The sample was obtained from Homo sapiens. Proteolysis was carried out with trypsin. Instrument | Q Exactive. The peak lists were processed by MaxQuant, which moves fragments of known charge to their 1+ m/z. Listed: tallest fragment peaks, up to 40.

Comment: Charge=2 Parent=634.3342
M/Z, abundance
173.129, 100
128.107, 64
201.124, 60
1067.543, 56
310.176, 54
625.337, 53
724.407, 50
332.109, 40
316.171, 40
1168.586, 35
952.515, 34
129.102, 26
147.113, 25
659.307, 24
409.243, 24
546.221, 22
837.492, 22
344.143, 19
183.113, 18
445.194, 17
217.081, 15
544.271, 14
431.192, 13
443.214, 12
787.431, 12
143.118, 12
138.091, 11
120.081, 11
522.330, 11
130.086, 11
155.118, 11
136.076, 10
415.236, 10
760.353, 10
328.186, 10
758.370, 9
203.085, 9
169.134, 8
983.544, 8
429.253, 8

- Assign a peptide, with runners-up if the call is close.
  1. VTDDLVCLVYK, probability 0.99

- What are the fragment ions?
  173.129  a2
201.124  b2
1067.543  y9
310.176  y2
625.337  y5
724.407  y6
332.109  int. TDD
316.171  int. LVC
1168.586  y10
952.515  y8
129.102  y1-H2O
147.113  y1
409.243  y3
837.492  y7
344.143  int. DDL
183.113  b2-H2O
445.194  int. TDDL
217.081  int. TD
443.214  int. DDLV
522.330  y4
130.086  y1-NH3
136.076  imm(Y)
415.236  int. VCLV
328.186  int. DLV
203.085  int. VC
429.253  int. LVCL